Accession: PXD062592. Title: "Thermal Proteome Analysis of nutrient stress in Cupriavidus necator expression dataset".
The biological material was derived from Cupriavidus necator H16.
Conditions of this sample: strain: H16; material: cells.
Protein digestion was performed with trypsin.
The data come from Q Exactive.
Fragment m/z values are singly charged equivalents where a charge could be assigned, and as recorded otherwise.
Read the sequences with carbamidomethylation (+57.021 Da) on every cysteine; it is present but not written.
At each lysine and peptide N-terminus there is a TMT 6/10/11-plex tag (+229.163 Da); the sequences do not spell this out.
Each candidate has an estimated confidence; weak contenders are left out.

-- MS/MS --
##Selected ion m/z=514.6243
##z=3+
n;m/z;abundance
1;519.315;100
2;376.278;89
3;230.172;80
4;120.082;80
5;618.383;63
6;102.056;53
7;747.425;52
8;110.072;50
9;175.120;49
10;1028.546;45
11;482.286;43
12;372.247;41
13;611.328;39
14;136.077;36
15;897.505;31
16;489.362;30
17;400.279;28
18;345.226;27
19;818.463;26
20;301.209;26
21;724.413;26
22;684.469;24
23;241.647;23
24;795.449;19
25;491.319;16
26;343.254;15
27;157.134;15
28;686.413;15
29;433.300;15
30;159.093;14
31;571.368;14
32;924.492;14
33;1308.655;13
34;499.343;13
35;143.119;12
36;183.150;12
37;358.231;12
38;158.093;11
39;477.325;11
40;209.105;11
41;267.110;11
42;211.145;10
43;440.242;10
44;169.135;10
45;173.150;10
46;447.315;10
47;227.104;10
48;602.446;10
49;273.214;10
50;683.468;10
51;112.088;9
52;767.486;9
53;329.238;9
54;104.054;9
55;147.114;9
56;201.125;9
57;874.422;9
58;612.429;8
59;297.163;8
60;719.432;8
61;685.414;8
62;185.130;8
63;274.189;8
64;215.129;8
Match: AAFVEALEHAVR, probability 0.99
Modifications: only the fixed ones
Chemical formula: C67[13C]4H113N18[15N]O19
Intensity explained: 61%
Source protein: Diguanylate cyclase (H16_A2518, Q0K8R5)
Organism: Cupriavidus necator
Measured neutral mass: 1540.851 Da
Residues the ladder does not order: none
Interpreted peaks: y1 +R at 175.120, y2 +V at 274.189, y3 +A at 345.226, y4 +H at 482.286, y4 2+ at 241.647, y5 +E at 611.328, y6 +L at 724.413, y7 +A at 795.449, y8 +E at 924.492, b1 +A at 301.209, b2 +A at 372.247, b3 +F at 519.315, b4 +V at 618.383, b5 +E at 747.425, b6 +A at 818.463, y1-NH3 at 158.093, y5-H2O 2+ at 297.163, a1 at 273.214, a3 at 491.319, a5 at 719.432, internal AL-CO at 157.134, internal AL at 185.130, internal HA at 209.105, internal EH at 267.110, imm E at 102.056, imm H at 110.072, imm R-NH3 at 112.088, imm F at 120.082, whole tag at 230.172